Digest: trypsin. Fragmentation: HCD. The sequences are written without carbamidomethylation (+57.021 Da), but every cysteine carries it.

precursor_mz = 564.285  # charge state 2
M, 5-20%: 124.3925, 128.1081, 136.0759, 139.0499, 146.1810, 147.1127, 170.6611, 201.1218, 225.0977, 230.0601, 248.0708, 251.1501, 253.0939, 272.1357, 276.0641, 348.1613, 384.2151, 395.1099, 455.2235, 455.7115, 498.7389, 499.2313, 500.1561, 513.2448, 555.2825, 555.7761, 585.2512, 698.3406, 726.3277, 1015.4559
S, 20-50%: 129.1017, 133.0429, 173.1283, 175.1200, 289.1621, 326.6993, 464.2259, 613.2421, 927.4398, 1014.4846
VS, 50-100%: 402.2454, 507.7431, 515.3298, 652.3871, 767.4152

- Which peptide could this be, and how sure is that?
  LSCDHIINR (99%)

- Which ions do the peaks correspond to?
  133.0429 [Imm-C(cam)]; 173.1283 [a_2]; 175.1200 [y_1]; 201.1218 [b_2]; 225.0977 [DH-CO internal]; 230.0601 [SC-H2O internal]; 248.0708 [SC internal]; 251.1501 [HI internal]; 253.0939 [DH internal]; 272.1357 [y_2-NH3]; 276.0641 [CD internal]; 289.1621 [y_2]; 326.6993 [y_5 2+]; 384.2151 [y_6 2+]; 402.2454 [y_3]; 455.2235 [y_7-H2O 2+]; 455.7115 [y_7-NH3 2+]; 464.2259 [y_7 2+]; 498.7389 [y_8-H2O 2+]; 499.2313 [y_8-NH3 2+]; 500.1561 [SCDH internal]; 507.7431 [y_8 2+]; 515.3298 [y_4]; 555.2825 [precursor-H2O 2+]; 555.7761 [precursor-NH3 2+]; 613.2421 [b_5]; 652.3871 [y_5]; 726.3277 [b_6]; 767.4152 [y_6]; 927.4398 [y_7]; 1014.4846 [y_8]